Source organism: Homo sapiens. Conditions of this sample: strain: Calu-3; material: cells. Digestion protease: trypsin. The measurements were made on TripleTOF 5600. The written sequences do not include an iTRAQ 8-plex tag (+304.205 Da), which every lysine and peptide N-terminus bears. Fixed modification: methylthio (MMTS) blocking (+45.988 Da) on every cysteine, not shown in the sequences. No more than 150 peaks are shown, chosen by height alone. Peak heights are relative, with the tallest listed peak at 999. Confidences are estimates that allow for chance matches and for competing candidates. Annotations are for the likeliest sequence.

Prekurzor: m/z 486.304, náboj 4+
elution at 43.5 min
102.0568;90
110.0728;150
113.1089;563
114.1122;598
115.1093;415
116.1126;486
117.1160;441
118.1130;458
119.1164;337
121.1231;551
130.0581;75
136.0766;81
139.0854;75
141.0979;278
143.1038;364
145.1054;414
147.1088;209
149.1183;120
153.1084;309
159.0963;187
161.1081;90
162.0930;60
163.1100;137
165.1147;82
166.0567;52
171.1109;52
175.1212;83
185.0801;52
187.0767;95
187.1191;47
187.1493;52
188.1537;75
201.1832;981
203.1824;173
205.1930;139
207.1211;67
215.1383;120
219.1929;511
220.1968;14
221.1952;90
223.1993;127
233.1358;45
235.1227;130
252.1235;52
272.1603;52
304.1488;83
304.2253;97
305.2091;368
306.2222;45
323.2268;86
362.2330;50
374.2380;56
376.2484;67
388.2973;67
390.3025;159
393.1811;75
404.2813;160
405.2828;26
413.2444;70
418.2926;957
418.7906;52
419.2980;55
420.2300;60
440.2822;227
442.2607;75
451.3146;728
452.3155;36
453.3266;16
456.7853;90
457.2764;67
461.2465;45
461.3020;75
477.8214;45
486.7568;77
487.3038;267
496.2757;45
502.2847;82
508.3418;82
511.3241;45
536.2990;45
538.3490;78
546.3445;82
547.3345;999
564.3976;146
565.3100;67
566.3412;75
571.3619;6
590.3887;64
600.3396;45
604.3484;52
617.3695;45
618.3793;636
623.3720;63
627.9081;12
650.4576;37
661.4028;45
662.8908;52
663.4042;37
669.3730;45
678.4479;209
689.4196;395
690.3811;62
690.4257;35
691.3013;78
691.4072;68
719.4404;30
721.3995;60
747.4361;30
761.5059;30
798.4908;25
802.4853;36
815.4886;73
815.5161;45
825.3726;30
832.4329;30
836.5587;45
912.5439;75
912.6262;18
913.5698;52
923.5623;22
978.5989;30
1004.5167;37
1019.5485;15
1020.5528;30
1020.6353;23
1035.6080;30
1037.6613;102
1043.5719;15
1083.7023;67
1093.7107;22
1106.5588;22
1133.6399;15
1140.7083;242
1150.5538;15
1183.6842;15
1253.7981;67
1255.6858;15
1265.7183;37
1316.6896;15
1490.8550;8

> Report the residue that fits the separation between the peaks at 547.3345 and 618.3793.
Measured gap 71.0448 versus residue mass 71.0371: a match to alanine (A).

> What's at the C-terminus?
K (lysine).

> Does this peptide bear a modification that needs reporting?
Negative.

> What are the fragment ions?
451.3146: y1 +K
477.8214: y3 2+ +AK
1083.7023: y4 +E
1140.7083: y5 +G
1253.7981: y6 +L
418.2926: b1 +L
547.3345: b2 +E
618.3793: b3 +A
689.4196: b4 +A
802.4853: b5 +L
390.3025: a1
590.3887: a3
305.2091: whole tag
113.1089: reporter ion
114.1122: reporter ion
115.1093: reporter ion
116.1126: reporter ion
117.1160: reporter ion
118.1130: reporter ion
119.1164: reporter ion
419.2980: b1 M+1
452.3155: y1 M+1
690.4257: b4 M+1

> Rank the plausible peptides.
LEAALGEAKK
ID confidence: 0.90

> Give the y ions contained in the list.
y1, y3, y4, y5 and y6.

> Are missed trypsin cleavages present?
The missed-cleavage count is 1, with no cut after K9.